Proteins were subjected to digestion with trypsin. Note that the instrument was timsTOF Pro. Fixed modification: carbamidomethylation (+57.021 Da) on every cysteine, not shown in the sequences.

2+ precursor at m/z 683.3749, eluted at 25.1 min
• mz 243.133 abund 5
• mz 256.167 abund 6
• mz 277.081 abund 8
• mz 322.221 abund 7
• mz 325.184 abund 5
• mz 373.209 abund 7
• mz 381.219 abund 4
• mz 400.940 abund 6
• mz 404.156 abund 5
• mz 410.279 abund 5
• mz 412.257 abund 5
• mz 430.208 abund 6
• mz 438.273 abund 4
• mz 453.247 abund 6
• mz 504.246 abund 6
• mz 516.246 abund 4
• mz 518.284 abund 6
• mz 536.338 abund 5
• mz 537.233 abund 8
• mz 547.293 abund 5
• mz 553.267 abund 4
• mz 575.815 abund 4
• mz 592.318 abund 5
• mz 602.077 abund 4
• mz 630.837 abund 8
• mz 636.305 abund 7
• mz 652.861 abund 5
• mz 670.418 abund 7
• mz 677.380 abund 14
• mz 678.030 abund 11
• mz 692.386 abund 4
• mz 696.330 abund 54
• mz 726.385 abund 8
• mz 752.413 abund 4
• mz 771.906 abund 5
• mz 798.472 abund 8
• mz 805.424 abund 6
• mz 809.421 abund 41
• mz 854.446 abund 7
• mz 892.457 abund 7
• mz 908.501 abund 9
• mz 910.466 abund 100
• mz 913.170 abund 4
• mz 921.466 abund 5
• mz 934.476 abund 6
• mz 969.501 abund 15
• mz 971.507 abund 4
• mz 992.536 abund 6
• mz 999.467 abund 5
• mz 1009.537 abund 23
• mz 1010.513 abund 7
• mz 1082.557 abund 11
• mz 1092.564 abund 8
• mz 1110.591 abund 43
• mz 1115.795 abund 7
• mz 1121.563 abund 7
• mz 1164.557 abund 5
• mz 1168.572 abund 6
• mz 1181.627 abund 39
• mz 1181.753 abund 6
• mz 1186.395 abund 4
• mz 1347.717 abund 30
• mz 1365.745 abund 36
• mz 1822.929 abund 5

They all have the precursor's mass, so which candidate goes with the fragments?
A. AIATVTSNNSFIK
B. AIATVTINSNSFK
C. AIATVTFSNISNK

B. The number of matched b and y ions is 6 for A, 9 for B and 6 for C.

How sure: confident, 99%
Annotation: 381.219: y3 +SFK, 696.330: y6 +NSN, 809.421: y7 +I, 910.466: y8 +T, 1009.537: y9 +V, 1110.591: y10 +T, 1181.627: y11 +A, 256.167: b3 +AIA, 670.418: b7, 892.457: y8-H2O, 1092.564: y10-H2O, 438.273: b5-H2O, 1365.745: parent, 373.209: internal-ATVT